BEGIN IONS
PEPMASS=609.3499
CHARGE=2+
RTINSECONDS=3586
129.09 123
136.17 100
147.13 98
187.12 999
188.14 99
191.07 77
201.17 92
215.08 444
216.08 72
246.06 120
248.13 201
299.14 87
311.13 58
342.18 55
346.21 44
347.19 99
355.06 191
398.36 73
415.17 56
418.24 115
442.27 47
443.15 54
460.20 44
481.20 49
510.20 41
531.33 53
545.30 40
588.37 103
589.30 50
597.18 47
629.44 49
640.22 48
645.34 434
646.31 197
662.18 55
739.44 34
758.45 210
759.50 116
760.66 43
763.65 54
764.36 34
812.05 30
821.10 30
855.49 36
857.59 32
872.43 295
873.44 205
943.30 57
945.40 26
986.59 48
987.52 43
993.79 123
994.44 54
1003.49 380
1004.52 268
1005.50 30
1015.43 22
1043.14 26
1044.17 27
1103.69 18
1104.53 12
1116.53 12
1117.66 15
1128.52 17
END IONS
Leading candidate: TLMNLGGIAVTK
ID confidence: 0.99
Next best: n/a
Modified residues: none
Elemental formula: C53H96N14O16S
Calculated monoisotopic mass: 1216.6849 Da
Precursor error: +0.2 ppm
Matched intensity: 69%
Bonds covered: 10 of 11
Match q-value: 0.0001
Precursor neutral mass: 1216.685 Da
Peak annotations: 147.13 y1, 248.13 y2, 347.19 y3, 418.24 y4, 531.33 y5, 588.37 y6, 645.34 y7, 758.45 y8, 872.43 y9, 1003.49 y10, 215.08 b2, 346.21 b3, 460.20 b4, 129.09 y1-18, 855.49 y9-17, 986.59 y10-17, 442.27 b4-18, 443.15 b4-17, 187.12 a2, 545.30 a5, 589.30 y6 M+1, 646.31 y7 M+1, 759.50 y8 M+1, 873.44 y9 M+1, 1004.52 y10 M+1

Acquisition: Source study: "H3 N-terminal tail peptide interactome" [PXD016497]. Sample: Xenopus laevis. The sample: material: egg extract; extract: biotinylated H3.3 N-terminal tail peptide pull-down, streptavidin beads. Proteins were subjected to digestion with trypsin. Fragmentation: HCD; instrument: Orbitrap Fusion. Fragment masses are of low resolution, good to about 0.5 m/z.